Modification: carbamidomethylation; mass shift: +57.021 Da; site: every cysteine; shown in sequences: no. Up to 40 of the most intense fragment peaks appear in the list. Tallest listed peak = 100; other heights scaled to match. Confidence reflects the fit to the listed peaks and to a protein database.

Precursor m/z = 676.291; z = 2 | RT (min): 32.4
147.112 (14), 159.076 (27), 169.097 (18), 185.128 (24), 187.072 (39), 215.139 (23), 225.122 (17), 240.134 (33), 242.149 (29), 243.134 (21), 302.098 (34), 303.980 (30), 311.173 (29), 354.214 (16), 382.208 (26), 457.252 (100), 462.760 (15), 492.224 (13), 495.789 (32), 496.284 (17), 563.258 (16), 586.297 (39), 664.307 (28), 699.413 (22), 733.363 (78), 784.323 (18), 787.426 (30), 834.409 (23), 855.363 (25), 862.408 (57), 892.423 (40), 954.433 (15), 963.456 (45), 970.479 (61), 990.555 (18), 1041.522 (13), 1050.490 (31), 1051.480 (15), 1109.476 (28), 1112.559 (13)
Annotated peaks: 159.076 [a2] | 187.072 [b2] | 302.098 [b3] | 457.252 [y4] | 586.297 [y5] | 733.363 [y6] | 862.408 [y7] | 963.456 [y8] | 1050.490 [y9]
Best candidate: DADSTEFEPNAR
Confidence: 99%
Molecular formula: C55H82N16O24
Share of listed intensity explained: 38%
Bonds covered: 7 of 11
Neutral mass: 1350.567 Da

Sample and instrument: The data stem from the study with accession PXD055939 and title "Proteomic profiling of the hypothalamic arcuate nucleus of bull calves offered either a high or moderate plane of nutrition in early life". Taxon: Bos taurus. The sample: material: hypothalamic arcuate nucleus. Protease used: trypsin. The instrument in this experiment was Q Exactive HF; ions were fragmented by HCD.